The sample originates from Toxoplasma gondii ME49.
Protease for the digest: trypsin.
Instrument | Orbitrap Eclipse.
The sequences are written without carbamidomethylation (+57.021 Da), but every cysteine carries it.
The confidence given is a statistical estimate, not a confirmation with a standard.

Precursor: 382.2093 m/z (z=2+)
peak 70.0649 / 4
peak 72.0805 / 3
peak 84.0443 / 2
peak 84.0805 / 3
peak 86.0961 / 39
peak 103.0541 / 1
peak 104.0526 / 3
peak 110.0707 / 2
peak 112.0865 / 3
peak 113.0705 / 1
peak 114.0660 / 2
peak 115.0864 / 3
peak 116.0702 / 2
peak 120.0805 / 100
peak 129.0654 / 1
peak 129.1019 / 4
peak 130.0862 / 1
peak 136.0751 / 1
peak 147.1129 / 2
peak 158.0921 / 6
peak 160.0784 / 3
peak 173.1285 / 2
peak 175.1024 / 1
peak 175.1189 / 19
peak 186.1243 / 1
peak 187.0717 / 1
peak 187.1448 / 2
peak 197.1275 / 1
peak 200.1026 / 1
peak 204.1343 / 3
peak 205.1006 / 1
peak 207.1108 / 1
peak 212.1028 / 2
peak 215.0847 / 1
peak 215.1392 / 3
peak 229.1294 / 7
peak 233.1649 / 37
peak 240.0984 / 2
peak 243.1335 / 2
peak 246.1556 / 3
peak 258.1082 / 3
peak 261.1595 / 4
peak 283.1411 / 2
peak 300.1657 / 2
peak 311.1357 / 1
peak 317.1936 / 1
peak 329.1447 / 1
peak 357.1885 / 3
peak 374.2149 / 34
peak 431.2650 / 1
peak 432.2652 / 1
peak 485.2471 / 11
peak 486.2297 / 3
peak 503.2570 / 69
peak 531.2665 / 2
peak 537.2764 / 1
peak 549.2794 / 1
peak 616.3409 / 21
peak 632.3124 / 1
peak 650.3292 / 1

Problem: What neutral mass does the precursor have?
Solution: M = (m/z − 1.00728) × 2 = 762.404 Da.

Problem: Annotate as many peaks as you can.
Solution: 147.1129 = y1+ +K; 616.3409 = y6+; 261.1595 = b2+ +FL; 503.2570 = b5+ +GGQ; 129.1019 = y1-H2O+; 130.0862 = y1-NH3+; 300.1657 = b3-H2O+; 357.1885 = b4-H2O+; 485.2471 = b5-H2O+; 486.2297 = b5-NH3+; 233.1649 = a2+; 84.0443 = immonium Q-NH3; 84.0805 = immonium K-NH3; 86.0961 = immonium L/I; 120.0805 = immonium F

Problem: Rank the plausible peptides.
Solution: FLGGQNK (very likely, 95%)

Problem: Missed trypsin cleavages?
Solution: Zero missed sites.

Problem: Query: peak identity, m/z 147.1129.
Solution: Assignment for m/z 147.1129: y1+, i.e. the last residue (K), charge 1+.

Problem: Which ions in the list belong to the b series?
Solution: b2 and b5.

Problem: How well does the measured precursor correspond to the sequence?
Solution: From the calculated m/z, 382.2085, an error of +2.1 ppm follows.